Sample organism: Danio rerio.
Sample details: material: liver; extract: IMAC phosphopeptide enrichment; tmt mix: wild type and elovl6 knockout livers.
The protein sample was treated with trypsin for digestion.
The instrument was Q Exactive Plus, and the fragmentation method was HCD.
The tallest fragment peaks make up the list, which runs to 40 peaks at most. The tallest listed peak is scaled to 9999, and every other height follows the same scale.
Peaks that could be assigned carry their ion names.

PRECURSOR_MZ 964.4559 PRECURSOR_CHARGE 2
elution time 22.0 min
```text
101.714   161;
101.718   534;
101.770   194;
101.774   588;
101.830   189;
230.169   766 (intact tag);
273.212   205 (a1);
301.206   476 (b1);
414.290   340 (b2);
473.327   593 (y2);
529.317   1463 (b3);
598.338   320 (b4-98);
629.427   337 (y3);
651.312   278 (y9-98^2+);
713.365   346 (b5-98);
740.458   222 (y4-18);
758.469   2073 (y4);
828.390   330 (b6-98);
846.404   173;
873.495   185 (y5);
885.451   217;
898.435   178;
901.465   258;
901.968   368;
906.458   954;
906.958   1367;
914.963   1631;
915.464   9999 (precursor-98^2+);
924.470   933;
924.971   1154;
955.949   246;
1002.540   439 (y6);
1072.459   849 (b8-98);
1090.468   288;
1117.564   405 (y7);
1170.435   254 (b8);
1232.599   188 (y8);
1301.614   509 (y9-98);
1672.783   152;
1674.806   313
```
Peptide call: (+229.16)-ALDS(+79.97)DDEDERPK(+229.16) (prob. 99%)
PTMs: a TMT 6/10/11-plex tag on the N-terminus, phosphorylation on S4 and a TMT 6/10/11-plex tag on K12 | Chemical formula: C71[13C]8H129N18[15N]2O33P | Precursor error: -0.3 ppm | Intensity explained: 68% | Bonds covered: 10 of 11 | From protein: Protein IWS1 homolog isoform X1 (iws1, A0A8M1RRH3) | Measured neutral mass: 1926.897 Da | Order not fixed by the main ion series: P11-K12